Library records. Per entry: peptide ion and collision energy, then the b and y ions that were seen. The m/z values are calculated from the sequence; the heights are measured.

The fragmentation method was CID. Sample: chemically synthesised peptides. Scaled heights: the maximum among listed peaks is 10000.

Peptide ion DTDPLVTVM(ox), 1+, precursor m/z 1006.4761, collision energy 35
841.430 (10000) = b8
790.401 (400) = y7
742.362 (3799) = b7
675.375 (2300) = y6
641.314 (9199) = b6
542.246 (500) = b5
465.238 (800) = y4
429.162 (200) = b4
366.169 (500) = y3

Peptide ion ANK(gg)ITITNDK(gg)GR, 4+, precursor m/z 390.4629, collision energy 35
804.396 (300) = y6
755.441 (100) = b6
703.348 (100) = y5
642.357 (300) = b5
589.305 (200) = y4
566.309 (500) = y9++
543.283 (100) = b9++
541.309 (800) = b4
509.767 (10000) = y8++
496.602 (400) = y11+++
485.769 (300) = b8++
474.278 (300) = y3
462.244 (400) = b11+++
459.244 (6499) = y7++
458.588 (500) = y10+++
443.237 (600) = b10+++
428.225 (1500) = b3
402.702 (2700) = y6++
378.224 (2000) = b6++
352.178 (800) = y5++
340.181 (1600) = y8+++
321.682 (1700) = b5++
306.498 (500) = y7+++
295.156 (200) = y4++
271.158 (1600) = b4++
268.803 (300) = y6+++
237.643 (200) = y3++
232.140 (800) = y2
214.616 (800) = b3++
186.087 (500) = b2
175.119 (300) = y1

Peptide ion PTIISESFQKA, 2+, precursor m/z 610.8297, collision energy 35
1131.604 (149) = b10
1123.599 (895) = y10
1022.552 (3879) = y9
1003.509 (3879) = b9
909.468 (6865) = y8
875.451 (448) = b8
796.384 (10000) = y7
728.383 (1194) = b7
709.352 (2388) = y6
641.350 (2388) = b6
580.309 (5371) = y5
566.306 (8657) = b10++
562.303 (597) = y10++
512.308 (2537) = b5
511.779 (1493) = y9++
493.277 (1791) = y4
455.237 (746) = y8++
425.276 (2537) = b4
398.695 (597) = y7++
355.179 (2837) = y6++
346.208 (448) = y3
312.192 (2388) = b3
218.150 (1194) = y2
199.108 (895) = b2

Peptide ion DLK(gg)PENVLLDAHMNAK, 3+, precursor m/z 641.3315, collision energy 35
1012.524 (100) = y9
910.463 (100) = b7
899.440 (300) = y8
888.441 (100) = b15++
847.438 (600) = y14++
786.356 (200) = y7
726.369 (10000) = y13++
671.329 (100) = y6
626.333 (200) = b10++
613.322 (400) = y11++
600.292 (100) = y5
556.300 (100) = y10++
512.277 (100) = b8++
471.256 (2900) = b3
463.233 (100) = y4
336.168 (100) = y6++

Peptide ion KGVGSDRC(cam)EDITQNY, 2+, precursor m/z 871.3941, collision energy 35
1613.686 (800) = y14
1556.665 (200) = y13
1457.596 (700) = y12
1446.664 (600) = b13
1400.575 (200) = y11
1318.606 (1600) = b12
1313.543 (200) = y10
1217.558 (4800) = b11
1198.516 (2600) = y9
1104.474 (5801) = b10
1042.415 (100) = y8
989.447 (1801) = b9
807.347 (1100) = y14++
780.857 (10000) = b14++
778.836 (100) = y13++
753.341 (200) = y6
729.302 (100) = y12++
723.836 (3899) = b13++
700.374 (600) = b7
659.806 (900) = b12++
657.275 (100) = y10++
638.314 (800) = y5
609.283 (1000) = b11++
552.741 (900) = b10++
544.273 (1899) = b6
525.230 (900) = y4
429.246 (100) = b5
424.183 (400) = y3
296.124 (500) = y2

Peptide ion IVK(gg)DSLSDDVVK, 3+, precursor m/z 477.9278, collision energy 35
775.420 (200) = y7
770.441 (500) = b6
662.336 (6401) = y6
659.846 (1400) = y11++
657.357 (500) = b5
643.335 (200) = b11++
610.312 (10000) = y10++
593.801 (200) = b10++
575.304 (1000) = y5
570.325 (300) = b4
544.267 (100) = b9++
460.277 (500) = y4
455.298 (200) = b3
431.729 (100) = y8++
429.240 (500) = b7++
388.213 (500) = y7++
385.724 (2100) = b6++
345.250 (200) = y3
331.671 (1300) = y6++
329.182 (100) = b5++
213.160 (1200) = b2
173.128 (200) = y3++
147.113 (100) = y1

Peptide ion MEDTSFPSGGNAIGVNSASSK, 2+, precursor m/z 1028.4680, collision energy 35
1909.823 (100) = b20
1735.759 (100) = b18
1680.819 (200) = y18
1579.771 (400) = y17
1577.690 (100) = b16
1492.739 (1000) = y16
1463.647 (500) = b15
1364.579 (100) = b14
1345.671 (10000) = y15
1307.557 (1100) = b13
1248.618 (600) = y14
1194.473 (400) = b12
1161.586 (800) = y13
1123.436 (400) = b11
1104.564 (1000) = y12
1047.543 (400) = y11
1009.393 (500) = b10
962.948 (100) = y20++
952.372 (200) = b9
933.500 (700) = y10
898.427 (500) = y19++
895.350 (300) = b8
862.463 (1000) = y9
840.913 (500) = y18++
808.318 (200) = b7
790.389 (400) = y17++
749.379 (3301) = y8
746.873 (700) = y16++
711.265 (1400) = b6
692.357 (400) = y7
673.339 (500) = y15++
593.289 (1200) = y6
564.197 (200) = b5
479.246 (200) = y5
477.165 (200) = b4
392.214 (100) = y4
376.117 (300) = b3
321.177 (100) = y3

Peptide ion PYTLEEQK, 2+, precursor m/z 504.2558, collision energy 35
910.452 (1500) = y7
861.399 (500) = b7
747.388 (10000) = y6
733.340 (1000) = b6
646.341 (2400) = y5
604.298 (500) = b5
533.257 (1200) = y4
475.255 (800) = b4
455.729 (300) = y7++
404.214 (800) = y3
362.171 (1100) = b3
275.171 (900) = y2
261.123 (2500) = b2
147.113 (100) = y1

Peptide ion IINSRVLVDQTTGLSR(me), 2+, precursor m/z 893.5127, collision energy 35
1597.891 (700) = b15
1510.859 (300) = b14
1397.775 (200) = b13
1340.753 (200) = b12
1239.706 (300) = b11
1202.674 (1200) = y11
1138.658 (500) = b10
1103.605 (900) = y10
1010.599 (10000) = b9
990.521 (900) = y9
895.572 (200) = b8
836.971 (100) = y15++
799.449 (100) = b15++
796.504 (700) = b7
780.429 (200) = y14++
776.426 (7402) = y7
755.933 (100) = b14++
723.407 (400) = y13++
699.391 (100) = b13++
683.420 (300) = b6
679.891 (200) = y12++
670.880 (100) = b12++
648.367 (300) = y6
620.356 (100) = b11++
584.352 (500) = b5
547.320 (200) = y5
446.272 (200) = y4
341.218 (200) = b3

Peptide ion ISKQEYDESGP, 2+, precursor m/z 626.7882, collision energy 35
1139.485 (1915) = y10
1052.453 (1702) = y9
993.452 (10000) = b8
924.358 (2340) = y8
864.410 (5957) = b7
796.300 (2340) = y7
749.383 (8086) = b6
667.257 (6382) = y6
586.320 (6172) = b5
570.246 (1277) = y10++
569.257 (1064) = b10++
540.746 (425) = b9++
504.194 (7661) = y5
457.277 (2979) = b4
432.709 (638) = b7++
389.167 (2554) = y4
329.218 (1277) = b3
260.124 (6597) = y3
201.123 (425) = b2